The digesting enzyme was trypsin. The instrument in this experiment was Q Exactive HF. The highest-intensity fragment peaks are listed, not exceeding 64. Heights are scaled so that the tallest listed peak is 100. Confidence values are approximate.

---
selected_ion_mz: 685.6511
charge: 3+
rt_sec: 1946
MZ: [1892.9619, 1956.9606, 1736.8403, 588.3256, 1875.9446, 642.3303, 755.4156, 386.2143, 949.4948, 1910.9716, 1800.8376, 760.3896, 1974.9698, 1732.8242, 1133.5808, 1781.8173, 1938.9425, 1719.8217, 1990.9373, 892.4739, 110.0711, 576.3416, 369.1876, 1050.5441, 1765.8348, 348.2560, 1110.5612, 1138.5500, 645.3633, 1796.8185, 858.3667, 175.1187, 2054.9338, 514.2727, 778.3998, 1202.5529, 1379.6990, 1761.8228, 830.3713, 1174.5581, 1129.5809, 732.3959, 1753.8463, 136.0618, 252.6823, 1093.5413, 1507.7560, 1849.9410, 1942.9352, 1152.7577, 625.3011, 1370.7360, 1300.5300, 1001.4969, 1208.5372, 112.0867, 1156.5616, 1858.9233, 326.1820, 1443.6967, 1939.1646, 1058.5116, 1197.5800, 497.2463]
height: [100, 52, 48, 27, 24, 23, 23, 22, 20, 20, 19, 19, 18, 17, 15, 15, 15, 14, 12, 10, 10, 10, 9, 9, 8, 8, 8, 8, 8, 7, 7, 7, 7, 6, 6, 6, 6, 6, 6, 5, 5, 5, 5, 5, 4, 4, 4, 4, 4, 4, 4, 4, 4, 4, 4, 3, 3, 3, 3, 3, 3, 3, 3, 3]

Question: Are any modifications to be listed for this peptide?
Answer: Yes, list a TMTpro tag on the N-terminus, phosphorylation on S3 and oxidation on M5.

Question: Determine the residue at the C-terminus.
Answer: Arginine (R)

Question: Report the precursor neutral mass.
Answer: The neutral mass is 2053.931 Da, from (m/z − 1.00728) × 3.

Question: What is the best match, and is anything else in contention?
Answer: [+304.2071]-RDS[+79.9663]DM[+15.9949]TGHIQQPGGR
Confidence: confident
Other contenders: nothing close

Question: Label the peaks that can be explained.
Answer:
175.12 → y(1)
386.21 → y(4)
514.27 → y(5)
642.33 → y(6)
755.42 → y(7)
892.47 → y(8)
949.49 → y(9)
1050.54 → y(10)
1197.58 → y(11)
576.34 → b(2)
858.37 → b(4)
1300.53 → b(8)
369.19 → y(4)-NH3
497.25 → y(5)-NH3
625.30 → y(6)-NH3
1133.58 → y(11)-CH4SO
645.36 → b(3)-H3PO4
760.39 → b(4)-H3PO4
1202.55 → b(8)-H3PO4
1443.70 → b(10)-H3PO4
830.37 → a(4)
2054.93 → prec
110.07 → imm(H)
112.09 → imm(R-NH3)

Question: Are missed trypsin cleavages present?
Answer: 1 left uncut: after R1.